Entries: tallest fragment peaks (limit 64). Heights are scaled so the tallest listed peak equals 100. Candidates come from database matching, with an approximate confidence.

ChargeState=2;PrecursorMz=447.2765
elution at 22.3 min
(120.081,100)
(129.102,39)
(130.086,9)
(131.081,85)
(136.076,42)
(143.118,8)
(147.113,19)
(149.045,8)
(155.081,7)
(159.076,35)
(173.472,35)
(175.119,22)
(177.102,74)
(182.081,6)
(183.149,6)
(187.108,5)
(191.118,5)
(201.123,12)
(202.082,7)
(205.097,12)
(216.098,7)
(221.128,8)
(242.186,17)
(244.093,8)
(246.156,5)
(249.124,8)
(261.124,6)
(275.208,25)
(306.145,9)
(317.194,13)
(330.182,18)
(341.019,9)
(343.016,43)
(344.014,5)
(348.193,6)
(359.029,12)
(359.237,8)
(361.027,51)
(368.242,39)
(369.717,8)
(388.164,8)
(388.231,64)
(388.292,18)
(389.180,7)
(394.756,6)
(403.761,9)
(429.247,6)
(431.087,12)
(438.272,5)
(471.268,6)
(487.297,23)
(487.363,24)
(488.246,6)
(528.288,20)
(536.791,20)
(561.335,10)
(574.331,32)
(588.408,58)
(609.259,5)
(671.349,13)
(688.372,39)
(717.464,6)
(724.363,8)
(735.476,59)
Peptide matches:
#1 SAFTVIKK - leaning, 65%
#2 SAFTVLKK - doubtful, 35%
Leucine and isoleucine cannot be told apart here.
Peak identities for the first candidate: y1 = 147.113 | y2 = 275.208 | y3 = 388.292 | y4 = 487.363 | y5 = 588.408 | y6 = 735.476 | y6++ = 368.242 | y7++ = 403.761 | b2 = 159.076 | b3 = 306.145 | y1-H2O = 129.102 | y1-NH3 = 130.086 | y6-H2O = 717.464 | y6-H2O++ = 359.237 | y7-H2O++ = 394.756 | b4-H2O = 389.180 | b5-H2O = 488.246 | a2 = 131.081 | p-H2O++ = 438.272 | int(TV) = 201.123 | int(FT-CO) = 221.128 | int(IK) = 242.186 | int(FT) = 249.124 | int(FTV-H2O) = 330.182 | int(FTV) = 348.193 | imm. F = 120.081

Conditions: The material is from Sus scrofa. Proteolysis was carried out with trypsin. For these measurements the instrument was Orbitrap Fusion.